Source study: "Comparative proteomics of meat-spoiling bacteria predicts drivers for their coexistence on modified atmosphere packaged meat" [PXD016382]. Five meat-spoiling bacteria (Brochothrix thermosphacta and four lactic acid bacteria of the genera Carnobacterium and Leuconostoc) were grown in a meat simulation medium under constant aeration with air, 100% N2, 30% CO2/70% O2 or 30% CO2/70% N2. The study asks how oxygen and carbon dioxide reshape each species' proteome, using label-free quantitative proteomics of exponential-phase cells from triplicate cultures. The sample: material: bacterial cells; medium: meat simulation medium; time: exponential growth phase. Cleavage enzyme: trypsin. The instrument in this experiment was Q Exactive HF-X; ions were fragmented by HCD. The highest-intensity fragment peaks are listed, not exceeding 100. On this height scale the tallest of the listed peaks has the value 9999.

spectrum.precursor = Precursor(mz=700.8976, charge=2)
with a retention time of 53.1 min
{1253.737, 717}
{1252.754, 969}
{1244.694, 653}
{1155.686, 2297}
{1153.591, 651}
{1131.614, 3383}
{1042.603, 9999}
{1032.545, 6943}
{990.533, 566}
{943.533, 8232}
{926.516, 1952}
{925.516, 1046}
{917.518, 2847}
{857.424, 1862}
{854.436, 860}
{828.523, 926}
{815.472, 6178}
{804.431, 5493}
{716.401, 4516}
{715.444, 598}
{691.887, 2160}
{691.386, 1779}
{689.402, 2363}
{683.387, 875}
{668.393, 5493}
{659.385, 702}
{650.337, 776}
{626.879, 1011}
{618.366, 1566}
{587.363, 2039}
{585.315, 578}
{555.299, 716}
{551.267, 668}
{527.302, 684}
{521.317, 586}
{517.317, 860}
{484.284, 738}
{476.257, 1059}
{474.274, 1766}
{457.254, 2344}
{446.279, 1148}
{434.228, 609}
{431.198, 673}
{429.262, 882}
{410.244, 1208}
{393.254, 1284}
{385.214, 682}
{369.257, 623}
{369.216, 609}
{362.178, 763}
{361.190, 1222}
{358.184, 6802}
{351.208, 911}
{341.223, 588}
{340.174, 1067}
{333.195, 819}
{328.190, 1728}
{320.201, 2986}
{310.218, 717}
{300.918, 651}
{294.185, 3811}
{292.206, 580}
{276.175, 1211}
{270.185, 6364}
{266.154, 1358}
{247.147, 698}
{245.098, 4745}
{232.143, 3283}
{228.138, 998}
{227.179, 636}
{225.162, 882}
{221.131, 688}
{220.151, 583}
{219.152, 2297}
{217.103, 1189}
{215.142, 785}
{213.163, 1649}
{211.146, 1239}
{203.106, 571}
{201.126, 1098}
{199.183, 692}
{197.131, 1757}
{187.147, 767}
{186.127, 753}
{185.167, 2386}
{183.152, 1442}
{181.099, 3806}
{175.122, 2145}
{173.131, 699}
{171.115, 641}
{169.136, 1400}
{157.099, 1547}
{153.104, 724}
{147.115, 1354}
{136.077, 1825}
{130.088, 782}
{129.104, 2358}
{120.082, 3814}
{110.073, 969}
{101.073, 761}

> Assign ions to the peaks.
175.122 y1 +R, 446.279 y4 +SAI, 517.317 y5 +A, 618.366 y6 +T, 689.402 y7 +A, 804.431 y8 +D, 917.518 y9 +I, 1032.545 y10 +D, 1131.614 y11 +V, 1244.694 y12 +I, 157.099 b2 +GV, 270.185 b3 +I, 369.257 b4 +V, 484.284 b5 +D, 129.104 a2, 328.190 int(IVD)

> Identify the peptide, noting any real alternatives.
GVIVDIDATASAIR, probability 99%
Probable co-eluting peptide: M[+15.9949]PIVQVELLEGR (2+, m/z 700.38): 232.143 y2, 245.098 b2, 358.184 b3, 361.190 y3, 457.254 b4, 474.274 y4, 585.315 b5, 716.401 y6, 815.472 y7, 926.516 b8, 943.533 y8, 1042.603 y9, 1155.686 y10